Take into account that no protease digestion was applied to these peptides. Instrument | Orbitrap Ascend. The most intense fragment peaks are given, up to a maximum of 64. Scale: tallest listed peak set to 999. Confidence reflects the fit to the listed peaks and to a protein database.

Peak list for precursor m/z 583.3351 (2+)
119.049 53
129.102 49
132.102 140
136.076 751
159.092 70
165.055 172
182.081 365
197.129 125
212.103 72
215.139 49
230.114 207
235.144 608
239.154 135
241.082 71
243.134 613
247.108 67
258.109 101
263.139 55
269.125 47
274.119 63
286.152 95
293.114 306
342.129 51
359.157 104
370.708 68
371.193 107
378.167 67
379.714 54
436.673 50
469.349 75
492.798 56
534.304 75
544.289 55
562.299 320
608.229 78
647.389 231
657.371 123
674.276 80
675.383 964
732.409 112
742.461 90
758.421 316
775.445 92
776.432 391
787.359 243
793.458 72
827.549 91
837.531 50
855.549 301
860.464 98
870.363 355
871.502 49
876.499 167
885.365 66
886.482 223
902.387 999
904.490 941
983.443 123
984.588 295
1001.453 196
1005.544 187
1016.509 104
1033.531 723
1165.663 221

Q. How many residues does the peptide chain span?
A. 9 residues.

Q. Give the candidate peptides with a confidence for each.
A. KKIVSWLEY
P(correct): 99%

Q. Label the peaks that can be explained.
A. [(136.08, "imm. Y"), (159.09, "imm. W"), (182.08, "y1"), (293.11, "y2-H2O"), (469.35, "b4"), (492.80, "b8(2+)"), (742.46, "b6"), (827.55, "a7"), (837.53, "b7-H2O"), (855.55, "b7"), (984.59, "b8"), (1165.66, "p")]
Probably co-isolated: ERYLLTQEL/2 at m/z 582.82, with y1 132.10, b2 286.15, b4 562.30, b5 675.38, b6 776.43, b7 904.49, b8 1033.53